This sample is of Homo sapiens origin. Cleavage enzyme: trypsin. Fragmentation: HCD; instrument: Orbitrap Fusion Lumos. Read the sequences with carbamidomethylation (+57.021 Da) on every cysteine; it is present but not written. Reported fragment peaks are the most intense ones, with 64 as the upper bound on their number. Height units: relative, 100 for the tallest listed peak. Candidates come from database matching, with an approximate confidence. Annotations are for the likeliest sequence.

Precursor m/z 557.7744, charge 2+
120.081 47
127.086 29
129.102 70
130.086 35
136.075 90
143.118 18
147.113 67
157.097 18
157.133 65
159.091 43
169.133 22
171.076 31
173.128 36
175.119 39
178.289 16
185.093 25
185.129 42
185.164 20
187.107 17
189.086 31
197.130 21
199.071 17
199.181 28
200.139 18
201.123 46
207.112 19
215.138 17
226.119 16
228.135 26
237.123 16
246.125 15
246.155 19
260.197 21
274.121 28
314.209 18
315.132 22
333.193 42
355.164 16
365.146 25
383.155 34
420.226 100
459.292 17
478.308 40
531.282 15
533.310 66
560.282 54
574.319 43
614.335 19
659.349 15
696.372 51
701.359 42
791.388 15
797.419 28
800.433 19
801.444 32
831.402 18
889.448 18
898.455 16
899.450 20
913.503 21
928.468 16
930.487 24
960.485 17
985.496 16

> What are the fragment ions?
y1-H2O = 129.102, y1-NH3 = 130.086, immonium Y = 136.075, y1 = 147.113, immonium W = 159.091, a2 = 189.086, b2-H2O = 199.071, y2 = 333.193, y3 = 420.226, y4 = 533.310, y5 = 696.372, y6 = 797.419, y7 = 898.455, y8 = 985.496

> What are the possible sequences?
ESTTYISWK [almost certain]

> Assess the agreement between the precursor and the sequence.
The mass error is 0.0 ppm, as the calculated m/z is 557.7744.